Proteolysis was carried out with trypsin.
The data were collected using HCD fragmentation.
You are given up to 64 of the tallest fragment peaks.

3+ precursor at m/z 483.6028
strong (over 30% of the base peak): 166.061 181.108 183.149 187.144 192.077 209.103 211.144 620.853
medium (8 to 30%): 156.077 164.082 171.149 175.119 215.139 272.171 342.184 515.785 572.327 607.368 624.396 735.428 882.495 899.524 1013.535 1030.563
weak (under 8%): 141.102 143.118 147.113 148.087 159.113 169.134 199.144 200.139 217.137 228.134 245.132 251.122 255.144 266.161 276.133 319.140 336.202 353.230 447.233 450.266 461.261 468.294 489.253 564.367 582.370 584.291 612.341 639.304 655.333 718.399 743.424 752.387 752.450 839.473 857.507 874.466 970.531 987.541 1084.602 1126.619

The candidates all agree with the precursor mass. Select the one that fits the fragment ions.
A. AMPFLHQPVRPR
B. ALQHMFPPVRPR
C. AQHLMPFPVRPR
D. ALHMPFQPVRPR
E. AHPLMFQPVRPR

It is E, AHPLMFQPVRPR.

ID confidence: secure, 99%
Annotation:
175.119 → y(1)
272.171 → y(2)
624.396 → y(5)
752.450 → y(6)
899.524 → y(7)
450.266 → y(7)(2+)
1030.563 → y(8)
515.785 → y(8)(2+)
572.327 → y(9)(2+)
620.853 → y(10)(2+)
209.103 → b(2)
255.144 → y(2)-NH3
607.368 → y(5)-NH3
735.428 → y(6)-NH3
882.495 → y(7)-NH3
1013.535 → y(8)-NH3
1126.619 → y(9)-NH3
612.341 → y(10)-NH3(2+)
181.108 → a(2)
183.149 → internal PL-CO
211.144 → internal PL
217.137 → internal LM-CO
245.132 → internal LM
276.133 → internal FQ
342.184 → internal PLM
353.230 → internal PVR
489.253 → internal PLMF